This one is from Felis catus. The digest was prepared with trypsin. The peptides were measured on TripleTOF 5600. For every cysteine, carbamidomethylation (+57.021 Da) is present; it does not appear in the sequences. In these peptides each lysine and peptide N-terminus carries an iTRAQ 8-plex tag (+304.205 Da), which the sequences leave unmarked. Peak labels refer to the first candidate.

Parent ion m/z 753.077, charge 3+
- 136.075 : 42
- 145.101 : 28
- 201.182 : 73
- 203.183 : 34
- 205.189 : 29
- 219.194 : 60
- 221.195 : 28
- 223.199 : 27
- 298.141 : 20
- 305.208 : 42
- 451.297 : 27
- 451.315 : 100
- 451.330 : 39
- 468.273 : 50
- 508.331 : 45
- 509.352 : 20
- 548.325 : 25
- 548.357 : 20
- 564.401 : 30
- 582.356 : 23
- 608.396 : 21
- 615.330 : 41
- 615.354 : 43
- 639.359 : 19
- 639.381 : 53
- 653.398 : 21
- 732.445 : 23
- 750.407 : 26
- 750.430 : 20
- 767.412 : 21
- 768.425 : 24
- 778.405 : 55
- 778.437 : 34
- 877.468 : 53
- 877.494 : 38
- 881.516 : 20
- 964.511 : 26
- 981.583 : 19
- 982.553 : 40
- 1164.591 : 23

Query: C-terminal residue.
Lysine (K)

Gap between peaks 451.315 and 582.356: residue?
For a gap of 131.041, the match is methionine (M), with residue mass 131.040.

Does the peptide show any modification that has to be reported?
Modifications to report: none.

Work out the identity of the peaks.
451.32 -> y(1)+, 582.36 -> y(2)+, 639.38 -> y(3)+, 468.27 -> b(1)+, 615.35 -> b(2)+, 778.41 -> b(3)+, 877.47 -> b(4)+, 964.51 -> b(5)+, 1164.59 -> b(7)+, 750.41 -> a(3)+, 136.08 -> imm. Y

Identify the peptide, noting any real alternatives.
YFYVSAEQVVQGMK (99%)

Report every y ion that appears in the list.
y1, y2 and y3.

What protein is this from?
Thioredoxin domain-containing protein 12 (TXNDC12, A0ABI7YSH7), residues 139 to 152.

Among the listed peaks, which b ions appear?
b1, b2, b3, b4, b5 and b7.